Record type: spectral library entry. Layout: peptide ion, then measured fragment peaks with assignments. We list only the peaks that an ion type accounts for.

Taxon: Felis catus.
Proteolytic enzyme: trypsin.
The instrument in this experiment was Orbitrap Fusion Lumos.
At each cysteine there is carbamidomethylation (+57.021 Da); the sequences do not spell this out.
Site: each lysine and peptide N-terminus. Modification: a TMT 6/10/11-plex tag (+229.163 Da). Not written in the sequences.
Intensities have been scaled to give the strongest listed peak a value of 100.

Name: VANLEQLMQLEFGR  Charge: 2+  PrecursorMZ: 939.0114
158.092|17 [y(1)-NH3]
175.119|14 [y(1)]
230.169|100 [cleaved tag]
301.243|30 [a(1)]
329.238|55 [b(1)]
379.206|23 [y(3)]
400.275|40 [b(2)]
514.320|27 [b(3)]
756.442|25 [b(5)]
884.502|21 [b(6)]
997.582|21 [b(7)]
1121.573|19 [y(9)]
1122.578|21 [y(9) iso1]
1548.779|18 [y(13)]
Est. probability: 0.99

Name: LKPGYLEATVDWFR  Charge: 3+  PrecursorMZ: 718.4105
120.081|10 [imm. F]
159.091|16 [imm. W]
175.119|27 [y(1)]
230.170|65 [cleaved tag]
305.161|11 [y(2)-NH3]
315.259|13 [a(1)]
343.254|24 [b(1)]
350.759|44 [b(2)++]
427.796|13 [b(4)++]
508.266|95 [y(3)]
509.328|40 [b(5)++]
565.869|27 [b(6)++]
630.390|59 [b(7)++]
665.909|37 [b(8)++]
700.511|12 [b(2)]
707.427|17 [b(9)-H2O++]
712.405|14 [precursor-H2O+++]
716.431|36 [b(9)++]
823.407|14 [y(6)]
823.479|100 [b(11)++]
894.443|31 [y(7)]
905.984|25 [y(13)++]
1023.484|27 [y(8)]
1136.568|16 [y(9)]
1453.700|49 [y(12)]
Est. probability: 0.99

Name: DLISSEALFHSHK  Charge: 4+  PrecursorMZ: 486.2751
110.071|100 [imm. H]
120.081|42 [imm. F]
230.170|58 [cleaved tag]
345.198|28 [b(1)]
369.214|16 [y(4)++]
376.276|59 [y(1)]
430.285|16 [a(2)]
442.751|19 [y(5)++]
458.282|79 [b(2)]
513.335|37 [y(2)]
534.811|27 [y(7)++]
571.366|34 [b(3)]
600.368|34 [y(3)]
737.424|28 [y(4)]
Est. probability: 0.99